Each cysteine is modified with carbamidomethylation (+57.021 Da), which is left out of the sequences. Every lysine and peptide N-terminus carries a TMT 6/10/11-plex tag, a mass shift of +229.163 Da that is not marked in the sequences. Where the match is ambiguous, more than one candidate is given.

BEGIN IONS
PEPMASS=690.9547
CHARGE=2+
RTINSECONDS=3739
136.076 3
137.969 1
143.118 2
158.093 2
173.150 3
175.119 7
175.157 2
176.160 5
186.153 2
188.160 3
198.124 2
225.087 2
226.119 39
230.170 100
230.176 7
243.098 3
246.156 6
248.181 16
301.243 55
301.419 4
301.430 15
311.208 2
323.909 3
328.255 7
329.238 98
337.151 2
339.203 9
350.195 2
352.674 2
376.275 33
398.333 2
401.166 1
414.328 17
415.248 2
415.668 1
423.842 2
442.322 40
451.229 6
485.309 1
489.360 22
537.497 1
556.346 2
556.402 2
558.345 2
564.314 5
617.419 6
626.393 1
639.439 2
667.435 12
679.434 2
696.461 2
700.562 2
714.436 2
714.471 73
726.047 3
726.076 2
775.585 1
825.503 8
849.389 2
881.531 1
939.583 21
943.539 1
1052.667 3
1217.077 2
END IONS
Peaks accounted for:
y1 +K	376.275
y2 +I	489.360
y3 +Q	617.419
y4 +P	714.471
y6 +PQ	939.583
y7 +I	1052.667
b1 +V	329.238
b2 +I	442.322
b4 +PQ	667.435
y4-H2O	696.461
y5-NH3	825.503
a1	301.243
a2	414.328
a4	639.439
int(PQ-CO)	198.124
int(PQ)	226.119
int(IPQ)	339.203
int(PQPQ)	451.229
int(PQPQI)	564.314
intact tag	230.170
Top candidate: VIPQPQIK - almost certain
Molecular formula: C59[13C]8H115N13[15N]2O15 | Error: +3.1 ppm | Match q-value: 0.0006 | From protein: Gem (Nuclear organelle) associated protein 4 (Gemin4, Q6P6L6) | Position in protein: 470-477 | Species: Mus musculus | Stretches of unproven order: P3-Q4

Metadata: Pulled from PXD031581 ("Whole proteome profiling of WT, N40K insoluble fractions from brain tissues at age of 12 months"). The sample was taken from Mus musculus. Sample details: run type: fraction series; material: hippocampus; time: 12 months of age; extract: RIPA-insoluble fraction (8 M urea, 2% SDS); tmt mix: wild type and N40K transgenic; fraction: 25. Proteolytic enzyme: trypsin. Acquisition: HCD on Q Exactive HF.